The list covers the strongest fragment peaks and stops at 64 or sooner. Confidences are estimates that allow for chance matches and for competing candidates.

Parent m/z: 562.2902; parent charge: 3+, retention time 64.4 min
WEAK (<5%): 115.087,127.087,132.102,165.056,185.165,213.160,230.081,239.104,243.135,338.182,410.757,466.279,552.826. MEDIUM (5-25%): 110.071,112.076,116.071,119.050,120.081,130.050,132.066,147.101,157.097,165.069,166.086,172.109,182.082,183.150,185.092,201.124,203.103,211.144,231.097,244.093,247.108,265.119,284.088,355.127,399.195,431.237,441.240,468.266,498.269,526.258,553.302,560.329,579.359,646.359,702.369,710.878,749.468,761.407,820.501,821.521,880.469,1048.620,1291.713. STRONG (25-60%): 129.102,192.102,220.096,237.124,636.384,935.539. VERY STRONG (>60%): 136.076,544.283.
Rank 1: YTEGDALDALGLKRY - 99%
Mods: none | Elemental formula: C75H117N19O25 | Precursor error: +1.2 ppm | Bonds covered: 13 of 14 | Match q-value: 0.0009 | Taxon: Homo sapiens | Precursor neutral mass: 1683.849 Da | Residues whose order the peaks leave open: G4-D5
Peaks accounted for: 136.076 Y immonium, 182.082 y1, 203.103 int(TE-CO), 231.097 int(TE), 237.124 a2, 244.093 int(GDA), 247.108 b2-H2O, 265.119 b2, 338.182 y2, 410.757 y7^2, 431.237 y12^3, 466.279 y3, 468.266 y8^2, 560.329 y10^2, 579.359 y4, 636.384 y5, 646.359 y12^2, 702.369 y13-NH3^2, 710.878 y13^2, 749.468 y6, 761.407 y14^2, 820.501 y7, 935.539 y8, 1048.620 y9, 1291.713 y12

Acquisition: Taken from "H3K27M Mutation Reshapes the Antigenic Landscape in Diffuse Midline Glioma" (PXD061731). Organism of origin: Homo sapiens. No digest: the peptides were measured without adding a protease. Peptides were fragmented with HCD and the spectra were recorded on Orbitrap Exploris 480.